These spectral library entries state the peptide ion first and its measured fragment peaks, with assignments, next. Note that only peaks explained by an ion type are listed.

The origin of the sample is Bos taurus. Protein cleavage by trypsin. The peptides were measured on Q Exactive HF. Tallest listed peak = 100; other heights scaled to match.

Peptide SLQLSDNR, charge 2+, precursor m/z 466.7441
84.045 (int. 16) "Q-NH3 immonium"
86.097 (int. 53) "L/I immonium"
101.071 (int. 55) "Q immonium"
173.128 (int. 100) "a2"
175.119 (int. 18) "y1"
201.124 (int. 35) "b2"
289.162 (int. 39) "y2"
329.181 (int. 10) "b3"
357.679 (int. 20) "y6-H2O++"
404.187 (int. 7) "y3"
491.218 (int. 38) "y4"
604.302 (int. 49) "y5"
715.338 (int. 10) "y6-NH3"
732.363 (int. 22) "y6"
Chance of being right: 99%

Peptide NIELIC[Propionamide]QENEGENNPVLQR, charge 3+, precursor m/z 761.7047
175.120 (int. 55) "y1"
200.140 (int. 85) "a2"
228.134 (int. 81) "b2"
303.177 (int. 48) "y2"
329.185 (int. 35) "a3"
357.176 (int. 63) "b3"
416.262 (int. 54) "y3"
470.262 (int. 74) "b4"
612.381 (int. 100) "y5"
840.459 (int. 36) "y7"
1026.524 (int. 69) "y9"
Chance of being right: 99%

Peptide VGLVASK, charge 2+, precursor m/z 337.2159
72.081 (int. 100) "V immonium"
84.081 (int. 2) "K-NH3 immonium"
86.097 (int. 42) "L/I immonium"
129.102 (int. 9) "a2"
130.086 (int. 2) "y1-NH3"
143.118 (int. 3) "int(GL-CO)"
147.113 (int. 6) "y1"
157.097 (int. 9) "b2"
171.113 (int. 3) "int(GL)"
185.165 (int. 2) "int(LV-CO)"
213.160 (int. 2) "int(LV)"
216.134 (int. 2) "y2-H2O"
234.145 (int. 9) "y2"
258.144 (int. 1) "int(VAS)"
270.182 (int. 7) "b3"
287.173 (int. 2) "y3-H2O"
305.182 (int. 13) "y3"
341.218 (int. 2) "int(GLVA)"
404.250 (int. 10) "y4"
517.334 (int. 8) "y5"
556.347 (int. 1) "y6-H2O"
574.355 (int. 32) "y6"
Chance of being right: 99%